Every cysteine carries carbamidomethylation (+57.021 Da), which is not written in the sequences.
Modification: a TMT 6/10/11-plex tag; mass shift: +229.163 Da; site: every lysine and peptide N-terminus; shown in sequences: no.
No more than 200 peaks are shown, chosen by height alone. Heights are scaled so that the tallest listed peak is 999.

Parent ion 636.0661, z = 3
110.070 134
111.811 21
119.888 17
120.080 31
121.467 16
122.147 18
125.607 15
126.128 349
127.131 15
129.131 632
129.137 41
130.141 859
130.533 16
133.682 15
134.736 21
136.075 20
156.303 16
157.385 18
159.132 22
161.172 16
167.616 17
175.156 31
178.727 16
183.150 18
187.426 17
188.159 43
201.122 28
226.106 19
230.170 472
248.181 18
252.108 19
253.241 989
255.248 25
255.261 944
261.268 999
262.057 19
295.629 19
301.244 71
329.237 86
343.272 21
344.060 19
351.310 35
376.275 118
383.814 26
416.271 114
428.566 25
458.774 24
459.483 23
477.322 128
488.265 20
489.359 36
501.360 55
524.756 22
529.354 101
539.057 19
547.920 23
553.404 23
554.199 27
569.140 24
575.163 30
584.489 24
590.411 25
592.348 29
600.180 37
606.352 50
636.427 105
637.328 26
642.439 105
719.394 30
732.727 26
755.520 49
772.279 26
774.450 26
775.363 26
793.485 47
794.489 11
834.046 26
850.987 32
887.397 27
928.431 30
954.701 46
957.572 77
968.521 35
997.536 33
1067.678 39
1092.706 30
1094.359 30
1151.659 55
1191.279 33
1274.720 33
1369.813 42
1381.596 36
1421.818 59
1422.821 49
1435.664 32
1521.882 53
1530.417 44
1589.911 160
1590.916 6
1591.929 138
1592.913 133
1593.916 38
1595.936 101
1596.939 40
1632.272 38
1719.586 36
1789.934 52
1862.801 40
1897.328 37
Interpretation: VSLILSDKDTK [probable, 90%]
Molecular formula: C77[13C]12H155N16[15N]3O25
Calculated mass: 1905.1755 Da
Mass error: +0.5 ppm
Matched intensity: 36%
From protein: protein-glutamine gamma-glutamyltransferase (MGAL_10B019005, A0A8B6HHP6)
Protein positions: 145-155
Neutral mass: 1905.176 Da
Peaks accounted for:
* 126.128 = reporter
* 127.131 = reporter
* 129.131 = reporter
* 129.137 = reporter
* 130.141 = reporter
* 230.170 = whole tag
* 301.244 = a1
* 329.237 = b1
* 376.275 = y1
* 416.271 = b2
* 477.322 = y2
* 501.360 = a3
* 529.354 = b3
* 592.348 = y3
* 642.439 = b4
* 755.520 = b5
* 957.572 = b7
* 1151.659 = y6

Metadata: Sample species: Mytilus galloprovincialis. Conditions of this sample: run type: fraction series; material: gills; mixed conditions: control, solvent control (acetone) and TDCPP 10 µg/L at 7 and 28 days; extract: high pH reversed-phase peptide fraction; fraction: fraction 6. Proteolysis: trypsin. The instrument was LTQ Orbitrap Elite.